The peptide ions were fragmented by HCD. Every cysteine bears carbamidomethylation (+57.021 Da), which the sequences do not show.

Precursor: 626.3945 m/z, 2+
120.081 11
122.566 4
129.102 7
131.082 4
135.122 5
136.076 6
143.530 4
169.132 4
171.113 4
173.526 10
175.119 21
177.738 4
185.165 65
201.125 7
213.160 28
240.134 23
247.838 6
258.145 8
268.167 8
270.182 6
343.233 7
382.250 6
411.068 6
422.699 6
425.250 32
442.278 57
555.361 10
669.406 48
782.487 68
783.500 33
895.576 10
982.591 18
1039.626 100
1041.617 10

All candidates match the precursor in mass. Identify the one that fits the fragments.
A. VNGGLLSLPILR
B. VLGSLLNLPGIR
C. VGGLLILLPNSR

Answer: B
Matched b and y ions stand at 1 for A, 10 for B and 1 for C.

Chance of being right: 99%
Assignments: {"internal-LG": 171.113, "y1": 175.119, "a2": 185.165, "internal-SL": 201.125, "b2": 213.160, "internal-LGS-H2O": 240.134, "internal-LGS": 258.145, "internal-LPG": 268.167, "b3": 270.182, "y4-NH3": 425.250, "y4": 442.278, "y5": 555.361, "y6": 669.406, "y7": 782.487, "y8": 895.576, "y9": 982.591, "y10": 1039.626}